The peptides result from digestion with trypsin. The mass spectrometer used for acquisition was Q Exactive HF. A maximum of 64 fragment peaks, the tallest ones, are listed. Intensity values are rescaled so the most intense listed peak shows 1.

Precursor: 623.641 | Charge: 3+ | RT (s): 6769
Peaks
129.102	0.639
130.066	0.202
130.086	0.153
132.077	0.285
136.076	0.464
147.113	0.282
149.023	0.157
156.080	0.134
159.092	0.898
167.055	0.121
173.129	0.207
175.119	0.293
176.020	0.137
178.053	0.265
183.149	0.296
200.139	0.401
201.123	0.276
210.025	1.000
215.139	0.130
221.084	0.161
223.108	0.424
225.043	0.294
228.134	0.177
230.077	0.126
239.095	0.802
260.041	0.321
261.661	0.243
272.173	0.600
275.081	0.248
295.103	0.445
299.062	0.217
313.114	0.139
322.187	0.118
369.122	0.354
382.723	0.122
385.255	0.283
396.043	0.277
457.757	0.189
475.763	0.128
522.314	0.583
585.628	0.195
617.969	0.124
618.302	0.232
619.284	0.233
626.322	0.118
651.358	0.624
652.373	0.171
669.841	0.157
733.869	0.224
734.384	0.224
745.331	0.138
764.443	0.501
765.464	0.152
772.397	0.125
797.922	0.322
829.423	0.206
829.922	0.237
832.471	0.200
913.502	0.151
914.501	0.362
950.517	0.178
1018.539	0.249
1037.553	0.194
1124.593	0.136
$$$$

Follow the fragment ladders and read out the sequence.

The precursor, m/z 623.641 with charge state 3+, has neutral mass 1867.901 Da.

y series, reading in from the C-terminus, initial value water plus a proton (19.018):
y1 175.119: +156.101 = R
y2 272.173: +97.054 = P
y3 385.255: +113.082 = L/I
y4 522.314: +137.059 = H
y5 651.358: +129.044 = E
y6 764.443: +113.085 = L/I
y7 950.517: +186.074 = W
y8 1037.553: +87.036 = S
y9 1124.593: +87.040 = S
From the final y ion to the whole peptide (MH+): 744.32 = a gap that this step does not resolve

Take a proton (1.007) as the start and read the b series from the N-terminus:
b2 275.081: +274.074 = tentatively C(+57.02) + N, order unknown
b 745.331: +470.250 = a gap that this step does not resolve

Together the steps give [gap 274.074][gap 470.250]SSWLEHLPR, with each open stretch written as its mass. Each L may be isoleucine.

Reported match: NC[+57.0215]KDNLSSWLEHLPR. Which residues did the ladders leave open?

NC[+57.0215] weighs 274.074, for the gap of 274.074.
KDNL weighs 470.249, for the gap of 470.250.
Total: 1867.900 Da calculated, 1867.901 Da from the precursor.

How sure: 99%
Annotation:
| m/z | ion |
|---|---|
| 159.09 | immonium W |
| 175.12 | y(1) |
| 261.66 | y(4)^2 |
| 272.17 | y(2) |
| 275.08 | b(2) |
| 382.72 | y(6)^2 |
| 385.26 | y(3) |
| 475.76 | y(7)^2 |
| 522.31 | y(4) |
| 585.63 | y(14)^3 |
| 617.97 | p-NH3^3 |
| 618.30 | p-NH3^3 13C |
| 651.36 | y(5) |
| 733.87 | y(12)^2 |
| 745.33 | b(6) |
| 764.44 | y(6) |
| 797.92 | y(13)^2 |
| 950.52 | y(7) |
| 1037.55 | y(8) |
| 1124.59 | y(9) |